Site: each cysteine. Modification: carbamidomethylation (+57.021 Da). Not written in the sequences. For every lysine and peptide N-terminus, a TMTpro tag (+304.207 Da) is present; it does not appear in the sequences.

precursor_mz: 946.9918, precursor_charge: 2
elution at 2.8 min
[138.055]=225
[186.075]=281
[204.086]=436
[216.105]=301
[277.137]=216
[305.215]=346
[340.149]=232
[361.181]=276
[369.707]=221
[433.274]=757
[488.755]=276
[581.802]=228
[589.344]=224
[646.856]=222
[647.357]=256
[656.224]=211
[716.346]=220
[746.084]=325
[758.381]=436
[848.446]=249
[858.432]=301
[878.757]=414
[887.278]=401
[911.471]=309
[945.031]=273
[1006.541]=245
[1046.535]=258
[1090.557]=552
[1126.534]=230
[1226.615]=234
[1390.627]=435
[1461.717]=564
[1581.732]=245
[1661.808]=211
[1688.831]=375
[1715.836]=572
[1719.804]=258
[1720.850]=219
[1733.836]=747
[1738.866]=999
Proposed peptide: QFSHTNAALEEVSR (60%); else something else (40%)
Peaks accounted for:
1226.62: y11
433.27: b1
1090.56: b7
758.38: b11-NH3++
305.22: intact tag

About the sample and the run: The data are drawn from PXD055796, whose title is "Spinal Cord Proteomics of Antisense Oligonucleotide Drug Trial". Sample source (organism): Homo sapiens. Recorded for this sample: run type: fraction series; material: spinal cord tissue; extract: high-pH reversed-phase peptide fraction; fraction: 60. Digest: trypsin. Peptides were fragmented with HCD and the spectra were recorded on Orbitrap Astral.